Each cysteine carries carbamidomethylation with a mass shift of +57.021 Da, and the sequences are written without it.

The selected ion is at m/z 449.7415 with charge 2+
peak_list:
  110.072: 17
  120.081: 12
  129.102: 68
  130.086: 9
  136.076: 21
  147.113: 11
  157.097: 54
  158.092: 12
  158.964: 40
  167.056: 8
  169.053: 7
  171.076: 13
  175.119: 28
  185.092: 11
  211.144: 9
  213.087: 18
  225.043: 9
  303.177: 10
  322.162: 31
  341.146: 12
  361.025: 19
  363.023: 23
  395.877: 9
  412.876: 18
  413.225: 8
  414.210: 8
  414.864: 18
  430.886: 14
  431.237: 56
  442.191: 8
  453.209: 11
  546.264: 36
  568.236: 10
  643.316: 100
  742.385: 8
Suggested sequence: GVVPDQAGR (confidence 0.99)
Modifications: none
Precursor error: +1.8 ppm
Bonds covered: 6 of 8
Source protein: Galectin-7 (Lgals7, P97590)
Location: 24-32
Taxon: Rattus norvegicus
Fragment ions: 129.102 a2+; 157.097 b2+; 158.092 y1-NH3+; 175.119 y1+; 185.092 internal-PD-CO; 213.087 internal-PD; 303.177 y3+; 322.162 y6++; 341.146 internal-PDQ; 413.225 y4-H2O+; 414.210 y4-NH3+; 431.237 y4+; 546.264 y5+; 643.316 y6+; 742.385 y7+

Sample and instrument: The sample under study is from Rattus norvegicus. Conditions of this sample: method: nanoLC-MS/MS, data-dependent acquisition, label-free. Digestion: trypsin.